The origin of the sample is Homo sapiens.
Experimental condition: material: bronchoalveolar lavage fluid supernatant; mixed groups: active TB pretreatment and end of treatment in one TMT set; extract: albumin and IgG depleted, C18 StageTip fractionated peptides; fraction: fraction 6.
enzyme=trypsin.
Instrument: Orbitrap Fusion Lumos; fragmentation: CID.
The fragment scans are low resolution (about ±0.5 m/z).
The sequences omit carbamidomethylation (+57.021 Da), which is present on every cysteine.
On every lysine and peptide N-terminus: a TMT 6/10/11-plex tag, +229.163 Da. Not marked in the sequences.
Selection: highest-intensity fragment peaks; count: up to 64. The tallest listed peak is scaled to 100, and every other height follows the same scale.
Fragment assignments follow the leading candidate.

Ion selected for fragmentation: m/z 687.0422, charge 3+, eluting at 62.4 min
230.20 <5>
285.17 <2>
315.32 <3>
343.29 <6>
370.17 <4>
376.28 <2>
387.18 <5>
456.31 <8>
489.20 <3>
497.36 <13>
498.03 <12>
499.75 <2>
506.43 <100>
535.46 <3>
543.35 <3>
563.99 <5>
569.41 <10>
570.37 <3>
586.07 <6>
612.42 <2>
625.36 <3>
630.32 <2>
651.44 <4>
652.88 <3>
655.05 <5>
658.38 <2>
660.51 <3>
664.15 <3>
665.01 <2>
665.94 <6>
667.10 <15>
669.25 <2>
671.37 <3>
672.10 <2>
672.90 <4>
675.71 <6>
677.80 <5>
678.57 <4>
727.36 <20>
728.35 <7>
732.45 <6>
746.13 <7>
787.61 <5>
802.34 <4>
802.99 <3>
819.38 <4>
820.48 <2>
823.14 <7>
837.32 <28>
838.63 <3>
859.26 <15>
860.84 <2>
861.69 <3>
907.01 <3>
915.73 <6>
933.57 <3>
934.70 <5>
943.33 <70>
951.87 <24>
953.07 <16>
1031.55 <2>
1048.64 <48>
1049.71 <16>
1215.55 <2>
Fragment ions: y3+ +PDR (387.18); y5+ +GV (543.35); y6+ +S (630.32); y7+ +P (727.36); y9++ +QR (506.43); y10++ +N(deam) (563.99); y14++ (802.34); y15++ +L (859.26); b1+ +L (343.29); b2+ +L (456.31); b3+ +I (569.41); b4+ +Y (732.45); b6+ +SN (933.57); b7+ +N(deam) (1048.64); b9++ +QR (667.10); b12++ +PSG (787.61); b13++ +V (837.32); b15++ +PD (943.33); y9-H2O++ (497.36); b7-NH3+ (1031.55); a1+ (315.32); y9-NH3++ or y13+++ (498.03); b3+ isotope (570.37); y7+ isotope (728.35); b7+ isotope (1049.71)
Suggested sequence: LLIYSNN(deam)QRPSGVPDR (confident)
Molecular formula: C87[13C]4H148N25[15N]O28; Precursor mass error: -0.6 ppm; Share of listed intensity explained: 70%; Backbone bonds with an ion: 12 of 15; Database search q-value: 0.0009; Precursor neutral mass: 2058.105 Da; Order taken from the database: S5-N6, Q8-R9, P14-D15